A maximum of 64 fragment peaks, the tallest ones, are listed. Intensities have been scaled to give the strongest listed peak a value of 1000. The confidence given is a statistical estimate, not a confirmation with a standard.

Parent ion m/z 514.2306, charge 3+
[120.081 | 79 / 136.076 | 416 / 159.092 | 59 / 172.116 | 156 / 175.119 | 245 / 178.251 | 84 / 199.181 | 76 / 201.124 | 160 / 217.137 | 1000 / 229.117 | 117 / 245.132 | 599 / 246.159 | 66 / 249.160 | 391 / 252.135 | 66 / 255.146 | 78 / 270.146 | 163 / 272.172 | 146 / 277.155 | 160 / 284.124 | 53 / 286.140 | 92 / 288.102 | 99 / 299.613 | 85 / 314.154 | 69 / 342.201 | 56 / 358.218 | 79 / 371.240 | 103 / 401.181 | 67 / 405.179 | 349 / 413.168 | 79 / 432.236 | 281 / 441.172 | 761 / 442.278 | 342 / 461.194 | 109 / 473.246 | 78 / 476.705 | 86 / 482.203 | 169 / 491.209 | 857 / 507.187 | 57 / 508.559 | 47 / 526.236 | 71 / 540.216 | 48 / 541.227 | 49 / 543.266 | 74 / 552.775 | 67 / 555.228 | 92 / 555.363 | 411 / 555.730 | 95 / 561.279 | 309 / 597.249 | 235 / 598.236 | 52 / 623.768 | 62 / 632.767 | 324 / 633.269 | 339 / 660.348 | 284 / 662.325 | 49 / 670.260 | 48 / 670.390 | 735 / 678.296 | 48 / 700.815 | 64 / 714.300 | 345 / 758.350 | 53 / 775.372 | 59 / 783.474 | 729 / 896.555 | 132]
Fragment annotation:
- y1 +R, 175.12
- y2 +A, 246.16
- y3 +W, 432.24
- y4 +E, 561.28
- y5 +V, 660.35
- y6 +D, 775.37
- y10²⁺, 597.25
- y11²⁺ +A, 632.77
- y12²⁺ +Y, 714.30
- b2 +LY, 277.16
- y4-H2O, 543.27
- y6-NH3, 758.35
- y9-NH3²⁺, 540.22
- y11-H2O²⁺, 623.77
- a2, 249.16
- precursor-NH3³⁺, 508.56
- internal PAD, 284.12
- internal ADV, 286.14
- Y immonium, 136.08
- W immonium, 159.09
- y11²⁺ 13C, 633.27
Candidate peptides:
  LYAPDPADVEWAR, carrying a calcium ion in place of two protons (+37.947 Da) at an undetermined site | good
Species: Moorella thermoacetica
Precursor neutral mass: 1539.670 Da

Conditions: The sample comes from Moorella thermoacetica ATCC 39073. Recorded for this sample: strain: ATCC 39073. Enzyme: trypsin. Instrument used: Orbitrap Fusion Lumos. Fragmentation used: HCD.